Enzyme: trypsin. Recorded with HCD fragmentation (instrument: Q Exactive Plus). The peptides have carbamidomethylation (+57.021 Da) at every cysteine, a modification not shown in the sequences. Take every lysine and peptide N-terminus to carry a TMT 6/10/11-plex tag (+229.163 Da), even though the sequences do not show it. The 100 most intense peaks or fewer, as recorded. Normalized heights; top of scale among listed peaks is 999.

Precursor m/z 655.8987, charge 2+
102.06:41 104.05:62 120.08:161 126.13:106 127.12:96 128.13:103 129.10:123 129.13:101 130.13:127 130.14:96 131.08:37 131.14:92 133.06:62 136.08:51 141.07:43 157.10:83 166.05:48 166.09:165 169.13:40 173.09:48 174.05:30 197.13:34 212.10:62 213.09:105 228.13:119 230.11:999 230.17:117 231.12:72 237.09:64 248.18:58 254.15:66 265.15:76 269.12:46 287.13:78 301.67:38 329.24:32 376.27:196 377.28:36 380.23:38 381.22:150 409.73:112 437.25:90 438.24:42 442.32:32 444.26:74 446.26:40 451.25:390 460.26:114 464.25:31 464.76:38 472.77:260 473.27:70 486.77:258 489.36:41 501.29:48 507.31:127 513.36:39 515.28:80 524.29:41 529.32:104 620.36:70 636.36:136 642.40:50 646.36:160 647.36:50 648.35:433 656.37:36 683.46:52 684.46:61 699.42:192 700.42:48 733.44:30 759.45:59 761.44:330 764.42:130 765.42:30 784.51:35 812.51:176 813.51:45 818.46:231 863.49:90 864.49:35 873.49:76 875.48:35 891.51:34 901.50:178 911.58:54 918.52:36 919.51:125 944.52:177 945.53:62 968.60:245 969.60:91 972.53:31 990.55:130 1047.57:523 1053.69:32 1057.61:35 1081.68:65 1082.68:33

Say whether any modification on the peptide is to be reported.
The answer is no.

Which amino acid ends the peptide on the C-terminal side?
Asparagine, symbol N.

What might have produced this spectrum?
ALDIGIVGLPN (99%)

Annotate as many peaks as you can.
  126.13 tag reporter
  127.12 tag reporter
  128.13 tag reporter
  129.13 tag reporter
  130.13 tag reporter
  130.14 tag reporter
  131.14 tag reporter
  133.06 y1
  212.10 y2-18
  213.09 y2-17
  230.11 y2
  230.17 whole tag
  231.12 y2 13C
  529.32 b3
  642.40 b4
  699.42 b5
  700.42 b5 13C
  784.51 a6
  812.51 b6
  813.51 b6 13C
  911.58 b7
  968.60 b8
  969.60 b8 13C
  1053.69 a9
  1081.68 b9
  1082.68 b9 13C